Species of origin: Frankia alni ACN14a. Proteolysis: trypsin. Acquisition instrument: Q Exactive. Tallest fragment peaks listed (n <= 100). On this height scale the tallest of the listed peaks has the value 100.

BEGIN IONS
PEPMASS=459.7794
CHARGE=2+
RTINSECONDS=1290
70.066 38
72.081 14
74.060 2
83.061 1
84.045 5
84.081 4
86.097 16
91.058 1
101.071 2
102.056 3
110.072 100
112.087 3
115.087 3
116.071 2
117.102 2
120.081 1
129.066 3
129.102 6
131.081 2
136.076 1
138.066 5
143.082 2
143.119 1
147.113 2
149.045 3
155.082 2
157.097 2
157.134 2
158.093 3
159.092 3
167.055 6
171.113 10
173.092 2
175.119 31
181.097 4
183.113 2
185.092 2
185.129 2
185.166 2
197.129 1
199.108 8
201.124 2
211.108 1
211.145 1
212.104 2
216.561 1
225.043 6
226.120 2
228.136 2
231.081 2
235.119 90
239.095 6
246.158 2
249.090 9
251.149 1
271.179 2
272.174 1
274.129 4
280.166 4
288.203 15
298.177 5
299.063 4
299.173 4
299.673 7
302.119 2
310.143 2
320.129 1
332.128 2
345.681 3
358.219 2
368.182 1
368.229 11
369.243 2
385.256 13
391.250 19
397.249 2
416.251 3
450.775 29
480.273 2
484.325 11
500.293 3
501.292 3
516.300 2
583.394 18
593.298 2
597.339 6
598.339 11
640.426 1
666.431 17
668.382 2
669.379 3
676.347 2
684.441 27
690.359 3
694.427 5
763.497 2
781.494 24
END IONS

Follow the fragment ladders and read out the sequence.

The precursor m/z of 459.7794 at charge 2+ translates to a neutral mass of 917.544 Da.

The y series is read from the C-terminus and starts from water plus a proton (19.018):
y1 175.119: +156.101 = R
y2 288.203: +113.084 = L/I
y3 385.256: +97.053 = P
y4 484.325: +99.069 = V
y5 583.394: +99.069 = V
y6 684.441: +101.047 = T
y7 781.494: +97.053 = P
End of the y ladder to MH+: 137.06 = H

The matching peptide is HPTVVPLR; 917.545 Da is its calculated mass. Caveat: nothing in these steps tells L from I.

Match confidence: 99%
Peak identities:
70.07,imm P
72.08,imm V
74.06,imm T
86.10,imm L/I
110.07,imm H
112.09,imm R-NH3
158.09,y1-NH3
171.11,PT-CO internal
175.12,y1
181.10,PT-H2O internal
183.11,TV-H2O internal
197.13,VP internal
199.11,PT internal
201.12,TV internal
211.15,PL internal
235.12,b2
271.18,y2-NH3
280.17,PTV-H2O internal
288.20,y2
298.18,PTV internal
368.23,y3-NH3
385.26,y3
391.25,y7^2
450.78,parent-H2O^2
484.33,y4
583.39,y5
666.43,y6-H2O
684.44,y6
781.49,y7